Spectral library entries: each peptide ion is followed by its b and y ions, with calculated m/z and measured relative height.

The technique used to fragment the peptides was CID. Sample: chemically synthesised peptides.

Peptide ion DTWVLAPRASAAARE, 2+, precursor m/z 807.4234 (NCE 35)
403.16   4% <b3+>
464.75   2% <y9++>
500.27   2% <y10++>
502.23   4% <b4+>
556.81   1% <y11++>
604.30   2% <y6+>
606.35   2% <y12++>
615.31   2% <b5+>
675.34   3% <y7+>
686.35   1% <b6+>
699.39   3% <y13++>
733.90   12% <b14++>
749.91   100% <y14++>
928.50   1% <y9+>
939.50   2% <b8+>
1097.57   1% <b10+>
1310.69   2% <b13+>

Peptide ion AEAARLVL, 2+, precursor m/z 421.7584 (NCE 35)
132.10   20% <y1+>
201.09   37% <b2+>
231.17   6% <y2+>
272.12   8% <b3+>
286.20   1% <y5++>
306.68   3% <b6++>
321.72   4% <y6++>
343.16   22% <b4+>
344.25   31% <y3+>
356.21   100% <b7++>
386.24   4% <y7++>
499.26   8% <b5+>
500.36   6% <y4+>
571.39   16% <y5+>
612.35   11% <b6+>
642.43   77% <y6+>
711.41   81% <b7+>

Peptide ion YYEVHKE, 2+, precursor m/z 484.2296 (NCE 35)
148.06   2% <y1+>
276.16   20% <y2+>
327.13   35% <b2+>
402.70   12% <y6++>
410.70   12% <b6++>
413.21   52% <y3+>
456.18   17% <b3+>
512.28   31% <y4+>
555.24   3% <b4+>
641.33   100% <y5+>
692.30   14% <b5+>
804.39   17% <y6+>
820.40   13% <b6+>

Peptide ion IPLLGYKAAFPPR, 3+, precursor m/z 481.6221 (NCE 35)
211.14   10% <b2+>
258.65   5% <y4++>
324.23   10% <b3+>
369.22   20% <y3+>
393.73   2% <y7++>
428.77   5% <b8++>
437.31   7% <b4+>
464.29   12% <b9++>
475.27   10% <y8++>
503.78   27% <y9++>
516.29   12% <y4+>
537.82   2% <b10++>
560.32   39% <y10++>
587.33   7% <y5+>
616.86   81% <y11++>
657.40   5% <b6+>
658.37   7% <y6+>
665.39   100% <y12++>
785.49   5% <b7+>
786.46   2% <y7+>

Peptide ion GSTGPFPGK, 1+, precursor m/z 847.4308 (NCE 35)
301.19   100% <y3+>
400.18   2% <b5+>
448.26   6% <y4+>
545.31   33% <y5+>
547.25   16% <b6+>
602.33   63% <y6+>
644.30   2% <b7+>
701.33   10% <b8+>
703.38   71% <y7+>
790.41   5% <y8+>

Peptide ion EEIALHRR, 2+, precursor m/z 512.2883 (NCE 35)
175.12   20% <y1+>
259.09   12% <b2+>
291.19   4% <y4++>
326.70   11% <y5++>
331.22   2% <y2+>
372.18   4% <b3+>
383.25   100% <y6++>
425.23   12% <b7++>
443.21   5% <b4+>
447.77   68% <y7++>
468.28   9% <y3+>
556.30   2% <b5+>
581.36   3% <y4+>
652.40   2% <y5+>
693.36   4% <b6+>
849.46   23% <b7+>

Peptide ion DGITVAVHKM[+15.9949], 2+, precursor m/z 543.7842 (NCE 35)
166.05   8% <y1+>
173.06   4% <b2+>
286.14   17% <b3+>
294.15   19% <y2+>
301.16   4% <y5++>
350.69   2% <y6++>
387.19   19% <b4+>
401.22   42% <y7++>
431.21   37% <y3+>
457.76   23% <y8++>
461.26   4% <b9++>
486.26   64% <b5+>
530.28   28% <y4+>
557.29   6% <b6+>
601.31   90% <y5+>
656.36   6% <b7+>
700.38   57% <y6+>
793.42   20% <b8+>
801.43   100% <y7+>
914.51   1% <y8+>
921.52   23% <b9+>

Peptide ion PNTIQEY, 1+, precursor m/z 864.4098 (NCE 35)
311.12   3% <y2+>
313.15   19% <b3+>
426.23   27% <b4+>
439.18   19% <y3+>
552.27   13% <y4+>
554.29   46% <b5+>
653.31   7% <y5+>
683.34   100% <b6+>
767.36   2% <y6+>

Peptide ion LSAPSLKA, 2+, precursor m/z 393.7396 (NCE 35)
201.12   40% <b2+>
209.64   7% <y4++>
218.15   5% <y2+>
258.16   5% <y5++>
272.16   8% <b3+>
293.68   21% <y6++>
331.23   2% <y3+>
337.20   5% <y7++>
349.22   41% <b7++>
369.21   3% <b4+>
418.27   3% <y4+>
515.32   88% <y5+>
569.33   9% <b6+>
586.36   100% <y6+>
673.39   30% <y7+>
697.42   15% <b7+>

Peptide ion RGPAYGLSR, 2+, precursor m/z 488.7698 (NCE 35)
175.12   41% <y1+>
214.13   6% <b2+>
262.15   7% <y2+>
298.16   1% <y5++>
301.66   4% <b6++>
311.18   1% <b3+>
333.68   2% <y6++>
358.20   11% <b7++>
375.24   30% <y3+>
382.22   29% <b4+>
401.71   9% <b8++>
410.72   8% <y8++>
432.26   17% <y4+>
545.28   23% <b5+>
595.32   20% <y5+>
602.30   34% <b6+>
666.36   9% <y6+>
715.39   72% <b7+>
763.41   50% <y7+>
802.42   64% <b8+>
820.43   100% <y8+>

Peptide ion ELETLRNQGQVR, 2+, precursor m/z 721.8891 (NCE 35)
459.27   11% <y4+>
485.78   4% <y8++>
536.30   61% <y9++>
587.33   11% <y5+>
600.83   4% <y10++>
657.37   100% <y11++>
701.37   36% <y6+>
742.41   7% <b6+>
856.45   4% <b7+>
984.51   7% <b8+>
1169.59   11% <b10+>
1268.66   14% <b11+>

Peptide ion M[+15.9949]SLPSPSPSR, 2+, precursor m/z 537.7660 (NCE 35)
235.07   18% <b2+>
348.16   50% <b3+>
359.20   4% <y3+>
364.19   2% <y7++>
420.73   5% <y8++>
445.21   1% <b4+>
543.29   3% <y5+>
630.32   3% <y6+>
716.33   2% <b7+>
727.37   100% <y7+>
840.46   4% <y8+>

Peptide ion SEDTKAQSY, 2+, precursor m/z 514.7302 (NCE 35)
182.08   11% <y1+>
217.08   37% <b2+>
269.11   29% <y2+>
332.11   10% <b3+>
380.68   2% <b7++>
397.17   4% <y3+>
406.69   2% <y7++>
424.19   16% <b8++>
433.16   100% <b4+>
468.21   7% <y4+>
471.21   2% <y8++>
561.25   8% <b5+>
596.30   10% <y5+>
632.29   5% <b6+>
697.35   14% <y6+>
760.35   41% <b7+>
812.38   80% <y7+>
847.38   26% <b8+>

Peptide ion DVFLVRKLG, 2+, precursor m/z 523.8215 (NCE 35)
189.12   3% <y2+>
215.10   10% <b2+>
317.22   11% <y3+>
343.24   6% <y6++>
362.17   18% <b3+>
365.72   2% <b6++>
416.77   100% <y7++>
466.31   29% <y8++>
473.32   21% <y4+>
475.26   7% <b4+>
486.31   39% <b8++>
572.39   42% <y5+>
574.32   2% <b5+>
685.47   38% <y6+>
730.42   5% <b6+>
832.54   32% <y7+>
858.52   15% <b7+>